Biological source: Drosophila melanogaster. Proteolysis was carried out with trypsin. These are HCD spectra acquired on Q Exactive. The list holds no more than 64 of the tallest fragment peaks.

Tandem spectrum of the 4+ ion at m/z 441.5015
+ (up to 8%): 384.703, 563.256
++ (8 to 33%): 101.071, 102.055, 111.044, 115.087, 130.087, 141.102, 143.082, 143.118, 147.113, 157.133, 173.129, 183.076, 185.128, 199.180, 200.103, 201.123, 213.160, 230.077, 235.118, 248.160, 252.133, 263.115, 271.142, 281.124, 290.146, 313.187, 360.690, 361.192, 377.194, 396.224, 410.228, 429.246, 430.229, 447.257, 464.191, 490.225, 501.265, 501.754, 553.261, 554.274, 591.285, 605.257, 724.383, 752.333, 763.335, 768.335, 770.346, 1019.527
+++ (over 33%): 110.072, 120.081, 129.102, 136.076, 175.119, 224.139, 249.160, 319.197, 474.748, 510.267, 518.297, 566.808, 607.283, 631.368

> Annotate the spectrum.
y1 +K: 147.113
y2 +T: 248.160
y3 +A: 319.197
y4 +Q: 447.257
y5 +A: 518.297
b2(2+) +KK: 129.102
b6(2+): 360.690
b7(2+) +V: 410.228
b8(2+) +E: 474.748
b9 +A: 1019.527
b9(2+): 510.267
b10(2+) +I: 566.808
y1-NH3: 130.087
y4-H2O: 429.246
y4-NH3: 430.229
y5-NH3: 501.265
b9-NH3(2+): 501.754
internal-AI-CO: 157.133
internal-AI: 185.128
internal-AQ: 200.103
internal-ND: 230.077
internal-PH: 235.118
internal-AQA: 271.142
internal-IAQ: 313.187
internal-PHND: 464.191
internal-PHNDV: 563.256
imm. Q: 101.071
imm. E: 102.055
imm. H: 110.072

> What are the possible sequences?
  KKPHNDVEAIIAQATK | high

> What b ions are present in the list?
b2, b6, b7, b8, b9 and b10.

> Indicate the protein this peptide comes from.
Protein penguin (peng, O61345), residues 554 to 569.

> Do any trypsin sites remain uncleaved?
Cleavage did not occur after K1; the total is 1.